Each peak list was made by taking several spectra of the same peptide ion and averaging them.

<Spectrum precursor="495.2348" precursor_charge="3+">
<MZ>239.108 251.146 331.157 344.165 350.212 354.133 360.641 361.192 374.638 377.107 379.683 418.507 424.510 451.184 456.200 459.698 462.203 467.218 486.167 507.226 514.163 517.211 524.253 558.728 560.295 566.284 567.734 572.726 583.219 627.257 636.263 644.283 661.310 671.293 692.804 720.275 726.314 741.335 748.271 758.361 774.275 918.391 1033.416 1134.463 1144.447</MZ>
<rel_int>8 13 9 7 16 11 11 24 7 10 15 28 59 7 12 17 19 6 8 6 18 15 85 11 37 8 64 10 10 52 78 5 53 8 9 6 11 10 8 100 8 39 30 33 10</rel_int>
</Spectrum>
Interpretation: VLHTDC[+57.0215]PHYWR, almost certain
Formula: C67H94N20O17S; Matched intensity: 84%; Backbone bonds with an ion: 9 of 10; Residues whose order the peaks leave open: W10-R11
Fragment matches:
internal HT 239.108
internal LH 251.146
y4^2 331.157
y2-NH3 344.165
b3 350.212
internal HTD 354.133
y2 361.192
internal TDC[+57.0215] 377.107
y5^2 379.683
y9^3 424.510
y6-NH3^2 451.184
y6^2 459.698
y10^3 462.203
internal LHTD 467.218
y3-NH3 507.226
internal HTDC[+57.0215] 514.163
y7^2 517.211
y3 524.253
y8-H2O^2 558.728
b5 566.284
y8^2 567.734
y9-H2O^2 627.257
y9^2 636.263
y4-NH3 644.283
y4 661.310
y10^2 692.804
b6 726.314
y5-NH3 741.335
y5 758.361
y6 918.391
y7 1033.416
y8 1134.463

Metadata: The sample originates from Zea mays. Fragmentation by CID.